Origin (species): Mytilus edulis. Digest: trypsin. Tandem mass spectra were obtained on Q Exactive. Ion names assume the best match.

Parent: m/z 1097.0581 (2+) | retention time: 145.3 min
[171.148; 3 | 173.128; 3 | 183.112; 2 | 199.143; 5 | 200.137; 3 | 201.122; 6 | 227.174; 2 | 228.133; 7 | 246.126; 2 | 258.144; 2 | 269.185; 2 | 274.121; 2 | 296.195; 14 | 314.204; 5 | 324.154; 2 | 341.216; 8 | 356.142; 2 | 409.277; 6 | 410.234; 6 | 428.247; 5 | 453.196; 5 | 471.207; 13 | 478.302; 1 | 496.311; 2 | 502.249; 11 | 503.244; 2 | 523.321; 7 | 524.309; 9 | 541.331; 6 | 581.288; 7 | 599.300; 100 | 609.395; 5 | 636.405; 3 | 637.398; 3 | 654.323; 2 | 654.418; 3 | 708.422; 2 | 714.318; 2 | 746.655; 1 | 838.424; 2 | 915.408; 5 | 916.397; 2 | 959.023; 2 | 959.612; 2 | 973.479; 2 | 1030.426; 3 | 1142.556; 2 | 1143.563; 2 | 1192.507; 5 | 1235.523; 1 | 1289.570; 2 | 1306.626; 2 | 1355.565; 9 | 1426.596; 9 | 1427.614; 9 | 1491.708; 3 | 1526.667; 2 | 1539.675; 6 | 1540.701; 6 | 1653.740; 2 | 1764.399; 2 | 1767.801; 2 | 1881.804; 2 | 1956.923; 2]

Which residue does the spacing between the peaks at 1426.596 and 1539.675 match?
A difference of 113.079 is observed; it matches leucine or isoleucine (L/I), residue mass 113.084.

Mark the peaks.
502.249: y4, 599.300: y5, 714.318: y6, 915.408: y8, 1192.507: y10, 1355.565: y11, 1426.596: y12, 1539.675: y13, 201.122: b2, 314.204: b3, 541.331: b5, 654.418: b6, 258.144: y2-18, 581.288: y5-18, 183.112: b2-18, 296.195: b3-18, 409.277: b4-18, 523.321: b5-18, 524.309: b5-17, 636.405: b6-18, 637.398: b6-17, 173.128: a2, 200.137: int(LN-28), 227.174: int(LL), 228.133: int(LN), 324.154: int(PPE), 341.216: int(LLN), 356.142: int(PEE), 428.247: int(SLLN), 453.196: int(PPEE)

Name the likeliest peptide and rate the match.
#1 ISLLNLLAYYNSNDPPEEK - very strong, 99%

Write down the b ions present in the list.
b2, b3, b5 and b6.

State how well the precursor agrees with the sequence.
We calculate m/z 1097.0573, so the error is +0.7 ppm.

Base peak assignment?
At m/z 599.300: y5, corresponding to the last 5 residues (PPEEK), charge 1+.